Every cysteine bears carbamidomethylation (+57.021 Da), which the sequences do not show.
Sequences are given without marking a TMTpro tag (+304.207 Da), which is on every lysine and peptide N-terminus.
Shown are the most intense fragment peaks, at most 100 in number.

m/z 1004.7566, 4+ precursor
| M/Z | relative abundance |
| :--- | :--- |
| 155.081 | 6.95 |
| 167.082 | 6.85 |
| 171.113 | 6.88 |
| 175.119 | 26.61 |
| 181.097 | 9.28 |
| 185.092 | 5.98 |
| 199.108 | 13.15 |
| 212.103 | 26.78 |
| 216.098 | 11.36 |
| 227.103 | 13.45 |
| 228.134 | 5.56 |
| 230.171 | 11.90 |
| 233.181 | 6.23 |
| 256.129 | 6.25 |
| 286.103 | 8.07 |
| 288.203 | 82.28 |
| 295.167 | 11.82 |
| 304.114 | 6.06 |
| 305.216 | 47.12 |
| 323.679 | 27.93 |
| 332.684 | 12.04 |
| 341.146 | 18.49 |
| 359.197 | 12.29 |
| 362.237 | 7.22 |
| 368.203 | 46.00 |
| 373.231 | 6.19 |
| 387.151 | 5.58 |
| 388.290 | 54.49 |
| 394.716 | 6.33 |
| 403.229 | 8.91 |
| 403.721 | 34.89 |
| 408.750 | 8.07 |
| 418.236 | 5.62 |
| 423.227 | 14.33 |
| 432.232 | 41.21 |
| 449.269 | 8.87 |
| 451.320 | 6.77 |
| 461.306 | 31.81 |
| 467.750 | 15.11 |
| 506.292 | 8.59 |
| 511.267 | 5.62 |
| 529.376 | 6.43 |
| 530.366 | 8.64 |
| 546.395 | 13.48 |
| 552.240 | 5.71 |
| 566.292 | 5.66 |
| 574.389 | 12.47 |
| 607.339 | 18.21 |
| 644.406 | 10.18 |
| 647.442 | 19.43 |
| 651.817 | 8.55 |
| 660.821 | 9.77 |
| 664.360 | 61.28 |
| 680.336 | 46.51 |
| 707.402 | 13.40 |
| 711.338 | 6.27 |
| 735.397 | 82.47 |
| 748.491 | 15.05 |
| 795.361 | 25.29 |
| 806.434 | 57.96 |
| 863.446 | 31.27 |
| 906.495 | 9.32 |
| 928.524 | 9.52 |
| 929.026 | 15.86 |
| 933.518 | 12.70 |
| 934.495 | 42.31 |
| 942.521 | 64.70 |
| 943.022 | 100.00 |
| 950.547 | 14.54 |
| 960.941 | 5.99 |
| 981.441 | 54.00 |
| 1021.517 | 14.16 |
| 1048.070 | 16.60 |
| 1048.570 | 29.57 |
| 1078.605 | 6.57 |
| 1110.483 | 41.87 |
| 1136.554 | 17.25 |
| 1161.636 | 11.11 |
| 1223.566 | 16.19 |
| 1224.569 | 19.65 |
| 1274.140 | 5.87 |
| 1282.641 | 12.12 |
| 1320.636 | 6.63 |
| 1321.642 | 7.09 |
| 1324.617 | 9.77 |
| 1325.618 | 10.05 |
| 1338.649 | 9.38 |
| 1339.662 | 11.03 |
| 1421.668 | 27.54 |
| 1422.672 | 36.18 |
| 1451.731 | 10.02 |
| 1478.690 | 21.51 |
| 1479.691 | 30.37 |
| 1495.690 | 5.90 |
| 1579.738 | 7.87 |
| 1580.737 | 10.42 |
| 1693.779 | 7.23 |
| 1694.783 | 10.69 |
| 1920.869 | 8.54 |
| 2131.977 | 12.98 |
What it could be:
1) GSGTGVAGASDTTIKPNAENTGPTLEWDNYDLR	60%
2) GSGTGAVGASDTTIKPNAENTGPTLEWDNYDLR	35%
The peaks leave doubt about the order of one residue pair.
Peaks accounted for for the leading candidate: 175.12 -> y1, 216.10 -> internal GTG, 228.13 -> internal GVA, 256.13 -> internal TGP, 286.10 -> internal SDT-H2O, 288.20 -> y2, 304.11 -> internal SDT, 305.22 -> intact tag, 362.24 -> b1, 403.23 -> y3, 449.27 -> b2, 506.29 -> b3, 566.29 -> y4, 607.34 -> b4, 644.41 -> internal KPN, 647.44 -> internal TIK, 664.36 -> b5, 680.34 -> y5, 711.34 -> y11++, 748.49 -> internal TTIK, 795.36 -> y6, 981.44 -> y7, 1110.48 -> y8, 1223.57 -> y9, 1224.57 -> y9 isotope, 1324.62 -> y10, 1325.62 -> y10 isotope, 1421.67 -> y11, 1422.67 -> y11 isotope, 1478.69 -> y12, 1479.69 -> y12 isotope, 1579.74 -> y13, 1580.74 -> y13 isotope, 1693.78 -> y14, 1694.78 -> y14 isotope

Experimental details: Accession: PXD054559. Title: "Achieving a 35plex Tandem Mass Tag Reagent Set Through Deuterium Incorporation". Taxonomy: Homo sapiens. Experimental condition: material: cells. Protein cleavage by trypsin. How were the ions fragmented? By HCD.